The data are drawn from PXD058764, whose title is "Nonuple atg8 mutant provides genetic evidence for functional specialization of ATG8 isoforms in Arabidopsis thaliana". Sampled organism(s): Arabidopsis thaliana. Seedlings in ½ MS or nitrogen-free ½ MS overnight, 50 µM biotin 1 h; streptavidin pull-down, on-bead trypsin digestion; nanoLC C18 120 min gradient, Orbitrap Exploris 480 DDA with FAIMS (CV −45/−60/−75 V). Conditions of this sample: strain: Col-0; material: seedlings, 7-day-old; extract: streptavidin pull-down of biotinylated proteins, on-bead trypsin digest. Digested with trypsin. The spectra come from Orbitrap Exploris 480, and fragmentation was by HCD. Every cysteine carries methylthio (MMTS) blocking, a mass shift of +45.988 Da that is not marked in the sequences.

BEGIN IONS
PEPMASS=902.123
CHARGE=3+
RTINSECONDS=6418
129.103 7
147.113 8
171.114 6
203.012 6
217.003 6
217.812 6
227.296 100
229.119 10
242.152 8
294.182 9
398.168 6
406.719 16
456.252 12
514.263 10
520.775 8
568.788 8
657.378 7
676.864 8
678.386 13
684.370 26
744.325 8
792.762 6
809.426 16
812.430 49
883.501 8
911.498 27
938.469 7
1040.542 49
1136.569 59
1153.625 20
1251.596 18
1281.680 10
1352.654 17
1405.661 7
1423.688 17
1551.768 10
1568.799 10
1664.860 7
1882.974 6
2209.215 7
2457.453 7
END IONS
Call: RELDGIQVELQATDPTEMGLDVFK, probability 99%
Formula: C117H190N30O41S
Theoretical neutral mass: 2703.3425 Da
Share of listed intensity explained: 73%
Cleavages seen: 15 of 23
Observed mass: 2703.347 Da
Residues whose order the peaks leave open: R1-D4, G5-I6, P15-T16, G19-V22
Marked peaks:
  1136.569 y10
  1040.542 b9
  812.430 b7
  911.498 b8
  684.370 b6
  1153.625 b10
  1251.596 y11
  1423.688 y13
  1352.654 y12
  406.719 b7²⁺
  809.426 y7
  678.386 y6
  456.252 b8²⁺
  514.263 b4
  229.119 internal LD
  1281.680 b11
  1568.799 b14
  1551.768 b14-NH3
  294.182 y2
  520.775 b9²⁺
  883.501 a8
  676.864 b12²⁺
  568.788 y10²⁺
  242.152 internal IQ
  147.113 y1
  938.469 y8
  129.103 y1-H2O
  1405.661 y13-H2O
  171.114 internal GI